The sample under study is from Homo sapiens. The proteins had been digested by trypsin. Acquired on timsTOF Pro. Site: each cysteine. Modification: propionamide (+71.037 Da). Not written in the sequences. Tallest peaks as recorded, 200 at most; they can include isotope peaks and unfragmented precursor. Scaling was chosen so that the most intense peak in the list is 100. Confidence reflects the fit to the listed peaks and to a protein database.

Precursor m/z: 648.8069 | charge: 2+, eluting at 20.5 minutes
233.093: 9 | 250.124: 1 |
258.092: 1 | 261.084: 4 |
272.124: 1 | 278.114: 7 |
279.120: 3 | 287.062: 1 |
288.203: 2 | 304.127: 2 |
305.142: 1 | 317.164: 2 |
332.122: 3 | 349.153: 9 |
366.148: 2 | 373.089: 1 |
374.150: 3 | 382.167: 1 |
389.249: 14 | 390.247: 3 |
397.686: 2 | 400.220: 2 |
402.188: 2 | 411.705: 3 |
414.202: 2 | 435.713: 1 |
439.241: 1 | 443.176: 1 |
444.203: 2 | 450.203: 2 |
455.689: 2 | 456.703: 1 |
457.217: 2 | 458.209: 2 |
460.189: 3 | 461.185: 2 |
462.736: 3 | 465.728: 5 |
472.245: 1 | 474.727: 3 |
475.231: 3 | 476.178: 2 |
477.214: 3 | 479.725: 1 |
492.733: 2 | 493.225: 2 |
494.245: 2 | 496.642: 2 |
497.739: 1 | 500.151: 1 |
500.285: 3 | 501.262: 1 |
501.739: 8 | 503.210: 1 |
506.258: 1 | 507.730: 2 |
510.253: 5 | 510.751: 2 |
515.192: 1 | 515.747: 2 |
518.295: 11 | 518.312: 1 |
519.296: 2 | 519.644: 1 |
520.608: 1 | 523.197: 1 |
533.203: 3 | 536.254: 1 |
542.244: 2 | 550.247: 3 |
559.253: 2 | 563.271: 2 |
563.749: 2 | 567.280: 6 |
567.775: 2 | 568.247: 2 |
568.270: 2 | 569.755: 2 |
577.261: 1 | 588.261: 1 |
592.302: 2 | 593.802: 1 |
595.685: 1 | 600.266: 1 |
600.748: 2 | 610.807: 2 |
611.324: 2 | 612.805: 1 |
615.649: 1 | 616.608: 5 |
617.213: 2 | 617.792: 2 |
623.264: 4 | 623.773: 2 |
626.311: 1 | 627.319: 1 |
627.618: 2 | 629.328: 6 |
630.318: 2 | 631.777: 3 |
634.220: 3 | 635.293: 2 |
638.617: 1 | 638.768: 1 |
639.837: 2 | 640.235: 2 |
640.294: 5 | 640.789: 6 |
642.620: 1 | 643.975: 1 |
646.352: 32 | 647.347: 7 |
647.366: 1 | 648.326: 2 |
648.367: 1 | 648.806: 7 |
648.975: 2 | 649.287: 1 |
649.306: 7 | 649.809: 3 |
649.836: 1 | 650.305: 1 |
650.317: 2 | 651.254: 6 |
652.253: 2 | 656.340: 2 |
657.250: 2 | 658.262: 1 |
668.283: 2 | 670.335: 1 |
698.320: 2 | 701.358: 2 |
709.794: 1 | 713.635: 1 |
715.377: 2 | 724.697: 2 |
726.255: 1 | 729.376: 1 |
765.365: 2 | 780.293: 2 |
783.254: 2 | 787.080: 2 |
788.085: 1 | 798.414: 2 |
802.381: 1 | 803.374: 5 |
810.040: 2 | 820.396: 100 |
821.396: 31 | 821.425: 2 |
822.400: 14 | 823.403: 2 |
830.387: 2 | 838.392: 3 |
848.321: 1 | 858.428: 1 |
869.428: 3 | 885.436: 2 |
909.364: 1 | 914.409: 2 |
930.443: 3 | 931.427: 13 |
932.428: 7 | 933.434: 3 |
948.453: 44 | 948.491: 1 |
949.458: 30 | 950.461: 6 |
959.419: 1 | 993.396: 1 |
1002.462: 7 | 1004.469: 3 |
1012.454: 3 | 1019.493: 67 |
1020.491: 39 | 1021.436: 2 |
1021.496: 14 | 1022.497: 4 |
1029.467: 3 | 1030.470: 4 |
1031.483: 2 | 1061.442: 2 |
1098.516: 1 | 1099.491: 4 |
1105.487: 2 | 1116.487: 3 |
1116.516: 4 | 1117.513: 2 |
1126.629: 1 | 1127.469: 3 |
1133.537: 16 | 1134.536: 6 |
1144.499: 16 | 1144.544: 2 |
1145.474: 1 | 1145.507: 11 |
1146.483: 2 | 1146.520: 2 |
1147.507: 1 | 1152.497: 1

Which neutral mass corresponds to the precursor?
It is 1295.599 Da, since (m/z − 1.00728) × 2 gives that value.

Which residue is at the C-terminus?
Arginine, symbol R.

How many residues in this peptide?
The peptide has 10 residues.

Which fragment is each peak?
[(261.08, "b2-NH3+"), (278.11, "b2+"), (279.12, "b2+ iso1"), (288.20, "y2+"), (332.12, "b3-NH3+"), (349.15, "b3+"), (374.15, "AQC internal"), (389.25, "y3+"), (402.19, "y6-NH3++"), (460.19, "b4-NH3+"), (465.73, "y7-H2O++"), (474.73, "y7++"), (475.23, "y7++ iso1"), (477.21, "b4+"), (500.29, "y4-H2O+"), (501.26, "y4-NH3+"), (501.74, "y8-NH3++"), (510.25, "y8++"), (510.75, "y8++ iso1"), (518.30, "y4+"), (519.30, "y4+ iso1"), (533.20, "CQET internal"), (567.28, "y9++"), (623.26, "a5+"), (629.33, "y5-NH3+"), (634.22, "b5-NH3+"), (640.29, "prec-NH3++"), (646.35, "y5+"), (648.81, "prec++"), (649.31, "prec++ iso1"), (649.81, "prec++ iso2"), (650.31, "prec++ iso3"), (651.25, "b5+"), (652.25, "b5+ iso1"), (802.38, "y6-H2O+"), (803.37, "y6-NH3+"), (820.40, "y6+"), (821.40, "y6+ iso1"), (822.40, "y6+ iso2"), (823.40, "y6+ iso3"), (930.44, "y7-H2O+"), (931.43, "y7-NH3+"), (932.43, "y7-NH3+ iso1"), (933.43, "y7-NH3+ iso2"), (948.45, "y7+"), (949.46, "y7+ iso1"), (950.46, "y7+ iso2"), (1002.46, "y8-NH3+"), (1019.49, "y8+"), (1020.49, "y8+ iso1"), (1021.50, "y8+ iso2"), (1022.50, "y8+ iso3"), (1116.52, "y9-NH3+"), (1117.51, "y9-NH3+ iso1"), (1133.54, "y9+"), (1134.54, "y9+ iso1")]

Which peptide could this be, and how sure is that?
YNAQCQETIR
Estimated probability: 99%
Next best: none in contention

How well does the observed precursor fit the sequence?
Calculated m/z: 648.8037; error: +4.9 ppm.

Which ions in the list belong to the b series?
b2, b3, b4 and b5.

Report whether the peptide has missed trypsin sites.
No.